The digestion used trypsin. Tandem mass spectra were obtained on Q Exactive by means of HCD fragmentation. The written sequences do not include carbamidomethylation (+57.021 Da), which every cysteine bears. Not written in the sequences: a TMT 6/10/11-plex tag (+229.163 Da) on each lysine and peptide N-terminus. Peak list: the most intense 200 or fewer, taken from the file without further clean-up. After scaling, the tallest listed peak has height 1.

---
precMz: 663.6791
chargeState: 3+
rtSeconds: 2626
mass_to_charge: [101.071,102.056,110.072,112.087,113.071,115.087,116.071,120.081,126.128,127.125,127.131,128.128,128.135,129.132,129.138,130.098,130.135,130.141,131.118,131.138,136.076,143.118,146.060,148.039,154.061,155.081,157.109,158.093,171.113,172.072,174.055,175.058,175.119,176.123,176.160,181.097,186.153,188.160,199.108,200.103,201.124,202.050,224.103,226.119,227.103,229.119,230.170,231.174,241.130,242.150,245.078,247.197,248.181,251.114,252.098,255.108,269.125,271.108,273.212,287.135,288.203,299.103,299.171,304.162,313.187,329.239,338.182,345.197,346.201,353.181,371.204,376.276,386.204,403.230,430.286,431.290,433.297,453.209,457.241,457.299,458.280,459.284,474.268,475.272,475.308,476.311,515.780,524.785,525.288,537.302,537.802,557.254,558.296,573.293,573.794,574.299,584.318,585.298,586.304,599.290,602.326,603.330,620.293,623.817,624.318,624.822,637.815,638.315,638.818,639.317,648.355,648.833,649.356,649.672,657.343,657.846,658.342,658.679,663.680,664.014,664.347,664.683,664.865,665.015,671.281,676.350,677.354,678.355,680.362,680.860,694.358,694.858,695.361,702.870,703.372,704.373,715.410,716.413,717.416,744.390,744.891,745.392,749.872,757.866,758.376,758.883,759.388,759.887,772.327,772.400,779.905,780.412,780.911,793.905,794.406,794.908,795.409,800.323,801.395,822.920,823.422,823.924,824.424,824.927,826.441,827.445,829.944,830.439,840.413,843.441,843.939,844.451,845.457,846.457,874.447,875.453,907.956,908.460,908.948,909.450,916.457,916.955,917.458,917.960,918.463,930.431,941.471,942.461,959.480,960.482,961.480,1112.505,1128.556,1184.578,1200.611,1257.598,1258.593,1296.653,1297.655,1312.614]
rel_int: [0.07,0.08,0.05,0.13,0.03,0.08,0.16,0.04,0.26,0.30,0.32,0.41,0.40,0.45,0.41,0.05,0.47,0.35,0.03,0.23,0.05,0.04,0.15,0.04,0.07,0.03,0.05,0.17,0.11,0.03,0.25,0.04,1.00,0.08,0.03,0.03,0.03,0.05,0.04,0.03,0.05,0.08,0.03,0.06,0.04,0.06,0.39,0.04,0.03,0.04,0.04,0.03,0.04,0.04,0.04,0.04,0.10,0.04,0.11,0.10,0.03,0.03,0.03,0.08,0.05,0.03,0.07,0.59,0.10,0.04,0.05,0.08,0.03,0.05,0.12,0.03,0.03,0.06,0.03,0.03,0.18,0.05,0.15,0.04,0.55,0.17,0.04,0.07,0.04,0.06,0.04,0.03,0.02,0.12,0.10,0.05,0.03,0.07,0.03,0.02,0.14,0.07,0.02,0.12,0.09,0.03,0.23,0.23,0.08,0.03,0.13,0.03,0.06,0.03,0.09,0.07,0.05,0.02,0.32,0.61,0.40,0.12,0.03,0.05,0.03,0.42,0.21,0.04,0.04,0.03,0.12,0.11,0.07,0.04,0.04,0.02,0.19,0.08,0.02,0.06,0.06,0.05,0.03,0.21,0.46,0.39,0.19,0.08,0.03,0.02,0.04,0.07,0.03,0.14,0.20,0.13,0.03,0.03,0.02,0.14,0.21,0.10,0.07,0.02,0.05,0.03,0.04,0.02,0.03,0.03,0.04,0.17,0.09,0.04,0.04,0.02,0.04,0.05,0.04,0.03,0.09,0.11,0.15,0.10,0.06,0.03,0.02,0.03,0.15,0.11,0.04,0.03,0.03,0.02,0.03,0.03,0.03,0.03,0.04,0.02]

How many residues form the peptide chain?
Its length is 14 residues.

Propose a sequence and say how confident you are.
DIW(+31.99)PTRDEIQAVER
Conf.: fairly high, 90%

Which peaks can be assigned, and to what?
y(1)	175.119
y(2)	304.162
y(3)	403.230
y(4)	474.268
y(5)	602.326
y(6)	715.410
y(7)	844.451
y(8)	959.480
y(9)++	558.296
y(11)++	657.343
y(13)++	822.920
b(1)	345.197
b(2)	458.280
b(3)	676.350
b(5)	874.447
b(6)++	515.780
b(7)++	573.293
b(8)++	637.815
b(9)++	694.358
b(11)++	793.905
b(12)++	843.441
b(13)++	907.956
y(1)-H2O	157.109
y(1)-NH3	158.093
y(2)-NH3	287.135
y(3)-NH3	386.204
y(4)-NH3	457.241
y(5)-H2O	584.318
y(5)-NH3	585.298
y(7)-H2O	826.441
y(8)-H2O	941.471
y(8)-NH3	942.461
y(11)-NH3	1296.653
y(11)-NH3++	648.833
y(12)-NH3++	757.866
b(7)-NH3	1128.556
b(8)-NH3	1257.598
b(10)-NH3++	749.872
a(2)	430.286
a(3)	648.355
a(5)	846.457
parent+++	663.680
AV-CO internal	143.118
AV internal	171.113
PT-H2O internal	181.097
PT internal	199.108
QA internal	200.103
VE-CO internal	201.124
VE internal	229.119
IQ internal	242.150
DE internal	245.078
QAV internal	299.171
IQA internal	313.187
immonium Q	101.071
immonium E	102.056
immonium R-NH3	112.087
tag ion	230.170
tag reporter	126.128
tag reporter	127.125
tag reporter	127.131
tag reporter	128.128
tag reporter	128.135
tag reporter	129.132
tag reporter	129.138
tag reporter	130.135
tag reporter	130.141
tag reporter	131.138
y(1) iso1	176.123
tag ion iso1	231.174
b(1) iso1	346.201
a(2) iso1	431.290
b(2) iso1	459.284
y(4) iso1	475.272
b(7)++ iso1	573.794
b(7)++ iso2	574.299
y(5)-NH3 iso1	586.304
y(5) iso1	603.330
b(8)++ iso1	638.315
b(8)++ iso2	638.818
b(8)++ iso3	639.317
a(3) iso1	649.356
y(11)++ iso1	657.846
y(11)++ iso2	658.342
parent+++ iso1	664.014
parent+++ iso2	664.347
parent+++ iso3	664.683
b(3) iso1	677.354
b(3) iso2	678.355
b(9)++ iso1	694.858
b(9)++ iso2	695.361
y(6) iso1	716.413
y(6) iso2	717.416
b(11)++ iso1	794.406
b(11)++ iso2	794.908
b(11)++ iso3	795.409
y(13)++ iso1	823.422
y(13)++ iso2	823.924
y(13)++ iso3	824.424
y(7)-H2O iso1	827.445
b(12)++ iso1	843.939
y(7) iso1	845.457
b(5) iso1	875.453
b(13)++ iso1	908.460
y(8) iso1	960.482
y(8) iso2	961.480
b(8)-NH3 iso1	1258.593
y(11)-NH3 iso1	1297.655

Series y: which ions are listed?
y1, y2, y3, y4, y5, y6, y7, y8, y9, y11 and y13.